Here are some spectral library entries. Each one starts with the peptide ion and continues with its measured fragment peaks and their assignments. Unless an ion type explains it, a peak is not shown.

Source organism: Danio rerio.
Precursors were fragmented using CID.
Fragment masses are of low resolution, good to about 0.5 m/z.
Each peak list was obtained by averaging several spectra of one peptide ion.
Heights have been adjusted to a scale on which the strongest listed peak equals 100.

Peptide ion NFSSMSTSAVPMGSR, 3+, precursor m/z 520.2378
274.20, Intensität 23 y5^2+
319.20, Intensität 7 y3
450.20, Intensität 5 y4
457.00, Intensität 15 b9^2+
498.00, Intensität 9 b10-18^2+
506.80, Intensität 100 b10^2+
514.40, Intensität 17 precursor-18^3+
547.20, Intensität 95 y5
548.20, Intensität 31 y5 M+1
646.40, Intensität 11 y6
649.20, Intensität 12 y13^2+ or b13^2+
913.40, Intensität 17 b9
914.40, Intensität 8 b9 M+1
1012.40, Intensität 7 b10
1013.40, Intensität 4 b10 M+1
How sure: very strong